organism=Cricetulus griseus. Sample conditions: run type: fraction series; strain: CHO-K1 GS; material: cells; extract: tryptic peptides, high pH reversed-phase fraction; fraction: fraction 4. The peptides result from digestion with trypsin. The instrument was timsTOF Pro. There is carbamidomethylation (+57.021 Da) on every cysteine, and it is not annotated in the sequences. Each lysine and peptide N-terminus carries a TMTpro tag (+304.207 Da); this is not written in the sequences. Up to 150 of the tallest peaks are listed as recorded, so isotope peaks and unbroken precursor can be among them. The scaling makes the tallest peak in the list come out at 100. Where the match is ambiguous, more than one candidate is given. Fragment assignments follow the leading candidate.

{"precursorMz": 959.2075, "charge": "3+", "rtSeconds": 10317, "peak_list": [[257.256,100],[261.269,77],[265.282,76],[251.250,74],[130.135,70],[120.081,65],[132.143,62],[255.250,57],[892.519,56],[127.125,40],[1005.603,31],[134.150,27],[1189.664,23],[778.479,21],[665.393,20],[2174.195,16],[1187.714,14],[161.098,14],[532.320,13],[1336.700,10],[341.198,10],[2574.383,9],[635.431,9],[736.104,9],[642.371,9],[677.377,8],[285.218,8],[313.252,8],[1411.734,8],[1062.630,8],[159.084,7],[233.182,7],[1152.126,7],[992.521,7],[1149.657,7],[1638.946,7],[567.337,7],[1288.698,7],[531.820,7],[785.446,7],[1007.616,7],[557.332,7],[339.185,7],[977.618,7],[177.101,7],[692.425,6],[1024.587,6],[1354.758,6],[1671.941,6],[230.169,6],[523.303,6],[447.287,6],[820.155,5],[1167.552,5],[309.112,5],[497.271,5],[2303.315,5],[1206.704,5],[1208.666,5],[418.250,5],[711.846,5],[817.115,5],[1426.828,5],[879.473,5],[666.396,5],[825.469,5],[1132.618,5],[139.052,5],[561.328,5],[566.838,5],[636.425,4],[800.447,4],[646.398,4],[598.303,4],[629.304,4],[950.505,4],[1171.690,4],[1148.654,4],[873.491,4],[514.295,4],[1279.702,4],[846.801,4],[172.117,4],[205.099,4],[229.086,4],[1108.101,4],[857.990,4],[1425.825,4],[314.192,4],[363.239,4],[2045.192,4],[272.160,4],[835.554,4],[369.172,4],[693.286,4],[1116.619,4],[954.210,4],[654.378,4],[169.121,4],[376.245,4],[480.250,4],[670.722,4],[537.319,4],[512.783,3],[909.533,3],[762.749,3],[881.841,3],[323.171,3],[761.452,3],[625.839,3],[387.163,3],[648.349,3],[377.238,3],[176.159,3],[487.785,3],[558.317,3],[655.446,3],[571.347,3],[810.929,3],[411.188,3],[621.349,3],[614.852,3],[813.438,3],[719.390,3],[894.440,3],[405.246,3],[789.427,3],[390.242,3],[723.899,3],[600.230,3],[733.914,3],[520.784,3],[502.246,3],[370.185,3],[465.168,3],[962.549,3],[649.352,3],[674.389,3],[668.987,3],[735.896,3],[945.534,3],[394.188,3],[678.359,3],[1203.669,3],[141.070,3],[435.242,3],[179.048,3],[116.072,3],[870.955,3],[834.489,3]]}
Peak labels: 376.245 b1 | 447.287 b2 | 665.393 b4 | 778.479 b5 | 892.519 b7 | 1005.603 b8 | 1062.630 b9 | 1149.657 b10 | 2045.192 b16 | 2174.195 b17 | 1152.126 b18^2+ | 1208.666 b19^2+ | 2574.383 b21 | 813.438 y8-H2O | 674.389 y10-NH3^2+ | 1132.618 y21-H2O^2+ | 272.160 int LSA | 692.425 int ASTK | 120.081 immonium F | 127.125 reporter | 130.135 reporter | 132.143 reporter | 134.150 reporter | 666.396 b4 isotope
Peptide candidates:
#1 AAFALGGLGSGFASTKEELSALVA [99%]
Chemical formula: C118[13C]14H213N27[15N]4O39; Calculated monoisotopic mass: 2874.5988 Da; Error: +0.6 ppm; Intensity explained: 33%; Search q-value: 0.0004; Precursor neutral mass: 2874.601 Da; Cleavage: one end was not made by the enzyme; Residues the ladder does not order: F3-A4, G11-K16, S20-A21, L22-A24